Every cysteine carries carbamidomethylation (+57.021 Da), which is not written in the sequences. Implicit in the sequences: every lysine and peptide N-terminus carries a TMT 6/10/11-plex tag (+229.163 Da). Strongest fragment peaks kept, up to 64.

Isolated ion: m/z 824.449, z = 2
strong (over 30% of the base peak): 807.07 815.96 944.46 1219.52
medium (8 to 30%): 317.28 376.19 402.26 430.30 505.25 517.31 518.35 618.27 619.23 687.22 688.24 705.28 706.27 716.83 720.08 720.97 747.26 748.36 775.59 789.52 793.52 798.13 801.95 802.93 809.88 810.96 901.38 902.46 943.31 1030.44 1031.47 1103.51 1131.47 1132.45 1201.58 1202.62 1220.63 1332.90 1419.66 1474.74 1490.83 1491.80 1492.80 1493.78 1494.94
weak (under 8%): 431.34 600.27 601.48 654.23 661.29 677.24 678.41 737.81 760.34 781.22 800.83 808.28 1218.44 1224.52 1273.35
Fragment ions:
747.26	y7
943.31	y9 +PV
1030.44	y10 +S
1131.47	y11 +T
1218.44	y12 +S
317.28	b1 +S
430.30	b2 +L
517.31	b3 +S
618.27	b4 +T
705.28	b5 +S
901.38	b7 +PV
1201.58	b10 +SNV
600.27	b4-H2O
687.22	b5-H2O
402.26	a2
677.24	a5
431.34	b2 iso1
Putative peptide: SLSTSPVSNVSNAR [firm, 99%]
Formula: C65[13C]4H119N20[15N]O25
Theoretical neutral mass: 1646.8791 Da
Protein: Tyrosine-protein kinase transmembrane receptor ROR2 (ROR2, Q01974)
Position in protein: 772-785
Organism: Homo sapiens
Specificity: one end was not made by the enzyme

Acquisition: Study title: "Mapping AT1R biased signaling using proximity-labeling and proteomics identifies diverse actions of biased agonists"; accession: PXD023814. Sample: Homo sapiens. Sample details: material: cells (streptavidin-enriched proximity-labeled proteins); genotype: doxycycline-inducible AT1R-APEX overexpression; extract: biotin-streptavidin enrichment; method: TMT multiplexed labeling, Orbitrap. Enzyme: trypsin. Fragmentation mode: CID. Fragment masses are of low resolution, good to about 0.5 m/z.